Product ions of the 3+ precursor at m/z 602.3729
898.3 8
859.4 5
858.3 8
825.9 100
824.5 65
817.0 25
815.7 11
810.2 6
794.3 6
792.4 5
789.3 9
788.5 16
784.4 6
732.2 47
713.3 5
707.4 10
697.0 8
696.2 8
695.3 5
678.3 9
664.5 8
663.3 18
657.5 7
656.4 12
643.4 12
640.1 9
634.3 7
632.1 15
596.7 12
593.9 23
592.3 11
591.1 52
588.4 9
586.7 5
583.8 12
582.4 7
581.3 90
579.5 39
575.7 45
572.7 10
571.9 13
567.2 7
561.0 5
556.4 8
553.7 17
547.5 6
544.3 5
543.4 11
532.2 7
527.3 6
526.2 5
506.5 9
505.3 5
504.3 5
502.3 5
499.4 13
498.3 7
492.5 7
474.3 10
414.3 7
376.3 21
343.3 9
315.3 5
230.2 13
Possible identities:
* (tmt)-IALEGANVIYK(tmt)R | 0.99
Formula: C77[13C]8H143N19[15N]2O21
Calculated mass: 1804.0976 Da
Error: -0.4 ppm
Share of listed intensity explained: 20%
Protein match: TATA box-binding protein-like 1 (TBPL1, P62380)
Species: Homo sapiens
Observed mass: 1804.097 Da
Fragment assignments: 315.3 is a1, 343.3 is b1, 414.3 is b2, 499.4 is b8++ or a3, 527.3 is b3, 575.7 is y8++, 596.7 is parent-H2O+++, 640.1 is y9++, 656.4 is b4, 678.3 is y3-NH3, 713.3 is b5, 732.2 is y11++, 784.4 is b6, 898.3 is b7

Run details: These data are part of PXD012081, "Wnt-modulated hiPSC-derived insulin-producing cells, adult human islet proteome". The sample was obtained from Homo sapiens. Recorded for this sample: run type: fraction series; material: hiPSC-derived pancreatic endocrine cells and adult pancreatic islets (mixed in TMT pool); extract: basic pH reversed-phase peptide fraction. The protease used was trypsin. Mass spectrometer Orbitrap Fusion, fragmentation CID. Fragment tolerance: 0.5 m/z.